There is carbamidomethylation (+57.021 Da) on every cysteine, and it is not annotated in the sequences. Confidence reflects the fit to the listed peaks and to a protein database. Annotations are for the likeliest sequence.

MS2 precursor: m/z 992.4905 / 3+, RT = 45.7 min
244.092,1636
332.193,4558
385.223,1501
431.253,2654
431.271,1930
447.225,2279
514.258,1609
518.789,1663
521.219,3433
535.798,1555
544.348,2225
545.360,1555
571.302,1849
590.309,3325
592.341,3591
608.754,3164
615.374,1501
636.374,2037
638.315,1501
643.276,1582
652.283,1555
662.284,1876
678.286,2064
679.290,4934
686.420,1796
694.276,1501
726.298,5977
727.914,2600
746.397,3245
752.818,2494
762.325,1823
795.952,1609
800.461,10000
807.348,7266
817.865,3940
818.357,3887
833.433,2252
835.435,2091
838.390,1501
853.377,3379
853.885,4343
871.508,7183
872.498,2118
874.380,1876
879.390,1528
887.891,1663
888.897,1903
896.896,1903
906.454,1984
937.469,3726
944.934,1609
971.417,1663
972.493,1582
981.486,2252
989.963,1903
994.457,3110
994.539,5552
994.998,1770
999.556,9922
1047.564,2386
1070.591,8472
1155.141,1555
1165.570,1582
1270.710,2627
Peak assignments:
* 332.19 = y3
* 521.22 = b4
* 535.80 = y11++
* 544.35 = y5
* 592.34 = y12++
* 615.37 = y6
* 679.29 = b6
* 686.42 = y7
* 727.91 = y15++
* 800.46 = y8
* 807.35 = b7
* 871.51 = y9
* 994.54 = y20-H2O++
* 999.56 = y10
* 1070.59 = y11
* 1270.71 = y13
Putative peptide: YDLESAQYTYESALASLAQANAALVNAK
Confidence: near certain
Mods: none
Chemical formula: C131H203N33O46
Monoisotopic mass: 2974.4560 Da
Precursor error: -2.1 ppm
Precursor neutral mass: 2974.450 Da
Looks chimeric with: AFDLIDYVITSGVGGESIK/2 at m/z 992.51, with b4 447.23, y6 590.31, y8 746.40, y9 833.43, b7 838.39, b8 937.47, y11 1047.56

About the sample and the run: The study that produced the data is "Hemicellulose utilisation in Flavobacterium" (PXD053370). Sample from Flavobacterium sp. F52. Whole-cell proteomics of Flavobacterium strains grown on xyloglucan versus glucose as sole carbon source to identify the machinery for xyloglucan utilisation. Triplicate cultures were compared by label-free quantification, revealing an induced polysaccharide utilisation locus (XyGUL). Sample conditions: strain: DSM2064 (UW101); material: whole cells; medium: minimal A medium with glucose. Protease for the digest: trypsin. The instrument in this experiment was Orbitrap Fusion.